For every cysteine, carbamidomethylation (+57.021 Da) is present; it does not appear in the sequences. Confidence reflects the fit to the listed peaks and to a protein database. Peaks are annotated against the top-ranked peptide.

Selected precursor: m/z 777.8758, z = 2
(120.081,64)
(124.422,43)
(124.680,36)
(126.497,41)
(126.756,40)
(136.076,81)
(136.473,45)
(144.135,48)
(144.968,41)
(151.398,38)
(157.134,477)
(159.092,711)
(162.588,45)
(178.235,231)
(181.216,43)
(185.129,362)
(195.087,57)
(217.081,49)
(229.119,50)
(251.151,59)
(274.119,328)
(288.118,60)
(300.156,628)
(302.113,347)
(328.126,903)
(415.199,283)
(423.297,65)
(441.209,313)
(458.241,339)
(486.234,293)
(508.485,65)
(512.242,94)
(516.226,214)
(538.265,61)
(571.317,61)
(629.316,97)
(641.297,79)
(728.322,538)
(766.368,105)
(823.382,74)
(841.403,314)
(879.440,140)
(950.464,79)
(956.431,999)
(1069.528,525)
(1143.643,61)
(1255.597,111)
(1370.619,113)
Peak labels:
  328.126 y3 +HGD
  441.209 y4 +I
  512.242 y5 +A
  641.297 y6 +E
  728.322 y7 +S
  841.403 y8 +I
  956.431 y9 +D
  1069.528 y10 +I
  1255.597 y11 +W
  1370.619 y12 +D
  185.129 b2 +AL
  300.156 b3 +D
  486.234 b4 +W
  157.134 a2
  458.241 a4
  195.087 internal HG
  217.081 internal SE
  229.119 internal LD
  251.151 internal IH
  274.119 internal DW-CO
  288.118 internal SEA
  302.113 internal DW
  415.199 internal LDW
  159.092 immonium W
Proposed peptide: ALDWIDISEAIHGD
Estimated probability: 99%
Chemical formula: C69H103N17O24 | Calculated monoisotopic mass: 1553.7362 Da | Precursor mass error: +0.6 ppm | Cleavages seen: 10 of 13 | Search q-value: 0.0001 | Protein match: Ribonuclease H2 subunit C (LOC113508881, A0A7E5X5H5) | Protein's organism: Trichoplusia ni | Precursor neutral mass: 1553.737 Da | Order not shown by the fragments: A1-L2, H12-D14

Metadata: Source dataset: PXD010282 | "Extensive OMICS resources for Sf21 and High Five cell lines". Species listed for the study: Spodoptera frugiperda and Trichoplusia ni. The sample: strain: High Five; material: cells; extract: tryptic peptides, high pH reversed-phase prefractionated; method: MaxQuant Andromeda peak list, HCD FTMS. Enzyme used for proteolysis: trypsin. Fragment peaks have been charge-reduced to 1+ wherever their charge could be determined.